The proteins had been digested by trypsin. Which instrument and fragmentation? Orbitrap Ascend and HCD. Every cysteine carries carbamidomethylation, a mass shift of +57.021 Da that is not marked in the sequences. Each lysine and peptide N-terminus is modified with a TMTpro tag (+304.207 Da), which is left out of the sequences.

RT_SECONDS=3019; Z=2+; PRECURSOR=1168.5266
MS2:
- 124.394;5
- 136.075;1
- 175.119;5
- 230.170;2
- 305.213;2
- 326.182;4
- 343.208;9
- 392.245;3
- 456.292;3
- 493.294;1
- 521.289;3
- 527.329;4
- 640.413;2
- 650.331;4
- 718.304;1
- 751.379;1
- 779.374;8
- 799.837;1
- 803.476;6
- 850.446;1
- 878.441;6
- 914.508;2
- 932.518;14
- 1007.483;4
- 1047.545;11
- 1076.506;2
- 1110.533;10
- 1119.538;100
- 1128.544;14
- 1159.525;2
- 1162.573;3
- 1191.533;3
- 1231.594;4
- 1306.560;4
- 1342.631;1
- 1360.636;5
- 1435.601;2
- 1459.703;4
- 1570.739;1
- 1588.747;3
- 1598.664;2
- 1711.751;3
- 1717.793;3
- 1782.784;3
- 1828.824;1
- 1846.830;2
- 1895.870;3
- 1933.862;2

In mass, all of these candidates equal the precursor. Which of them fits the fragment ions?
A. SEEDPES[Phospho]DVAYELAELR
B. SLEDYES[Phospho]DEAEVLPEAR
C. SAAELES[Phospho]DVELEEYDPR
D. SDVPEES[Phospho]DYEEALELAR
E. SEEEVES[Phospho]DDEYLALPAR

E

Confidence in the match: high
Explained peaks:
- imm Y, 136.08
- y1, 175.12
- whole tag, 305.21
- y3-NH3, 326.18
- y3, 343.21
- b1, 392.25
- y4, 456.29
- a2, 493.29
- b2, 521.29
- y5, 527.33
- y6, 640.41
- b3, 650.33
- a4, 751.38
- b4, 779.37
- y7, 803.48
- a5, 850.45
- b5, 878.44
- y8-H2O, 914.51
- y8, 932.52
- b6, 1007.48
- y9, 1047.55
- b7-H3PO4, 1076.51
- precursor-H3PO4++, 1119.54
- precursor-H2O++, 1159.53
- y10, 1162.57
- b8-H3PO4, 1191.53
- y11-H3PO4, 1231.59
- b9-H3PO4, 1306.56
- y12-H3PO4, 1360.64
- b10-H3PO4, 1435.60
- y13-H3PO4, 1459.70
- y14-H3PO4, 1588.75
- b11-H3PO4, 1598.66
- b12-H3PO4, 1711.75
- y15-H3PO4, 1717.79
- b13-H3PO4, 1782.78
- y16-H3PO4, 1846.83
- b14-H3PO4, 1895.87